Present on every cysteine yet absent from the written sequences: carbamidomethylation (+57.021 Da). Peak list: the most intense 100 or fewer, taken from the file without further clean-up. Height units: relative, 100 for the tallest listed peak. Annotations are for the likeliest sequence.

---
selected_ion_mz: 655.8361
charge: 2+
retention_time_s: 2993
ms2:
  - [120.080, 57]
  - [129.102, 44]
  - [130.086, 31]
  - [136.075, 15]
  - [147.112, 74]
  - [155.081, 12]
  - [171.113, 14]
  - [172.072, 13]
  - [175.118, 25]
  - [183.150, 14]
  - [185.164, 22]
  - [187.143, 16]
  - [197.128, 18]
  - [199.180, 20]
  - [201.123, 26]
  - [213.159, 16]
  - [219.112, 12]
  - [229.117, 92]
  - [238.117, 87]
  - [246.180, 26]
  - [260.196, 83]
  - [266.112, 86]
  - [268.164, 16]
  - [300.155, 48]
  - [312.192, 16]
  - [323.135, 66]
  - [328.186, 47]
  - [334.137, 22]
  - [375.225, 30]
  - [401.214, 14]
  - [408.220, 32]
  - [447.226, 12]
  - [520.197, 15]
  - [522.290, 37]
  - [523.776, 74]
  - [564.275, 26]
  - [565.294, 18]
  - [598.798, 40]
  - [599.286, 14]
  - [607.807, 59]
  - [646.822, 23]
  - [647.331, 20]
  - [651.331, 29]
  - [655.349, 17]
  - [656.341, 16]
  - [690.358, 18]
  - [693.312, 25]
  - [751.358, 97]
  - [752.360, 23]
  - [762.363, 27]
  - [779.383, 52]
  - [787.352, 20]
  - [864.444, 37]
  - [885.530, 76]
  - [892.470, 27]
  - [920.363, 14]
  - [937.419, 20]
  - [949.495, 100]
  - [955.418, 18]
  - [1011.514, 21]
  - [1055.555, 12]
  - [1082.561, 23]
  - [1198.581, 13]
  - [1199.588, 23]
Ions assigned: 120.080: immonium F, 129.102: y1-H2O, 130.086: y1-NH3, 147.112: y1, 201.123: a2, 229.117: b2, 246.180: y2, 300.155: b3, 334.137: int DAF, 447.226: b4, 565.294: y5, 599.286: y11++, 646.822: p-H2O++, 751.358: y7, 752.360: y7 13C, 864.444: y8, 1011.514: y9, 1082.561: y10
Candidate: IDAFLGEGFDVK, 99%
Modifications: none | Formula: C61H91N13O19 | Explained intensity: 32% | Cleavages seen: 8 of 11 | Protein: Uncharacterized protein C45G9.5 (C45G9.5, Q09278) | Organism: Caenorhabditis elegans | Precursor neutral mass: 1309.658 Da | Order not fixed by the main ion series: G6-E7, G8-D10

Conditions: The sample is from Caenorhabditis elegans. The sample: material: embryos; treatment: heat stress (26 °C); extract: GFP-Trap immunoprecipitation. Digestion: trypsin. Recorded with HCD fragmentation (instrument: Orbitrap Exploris 480).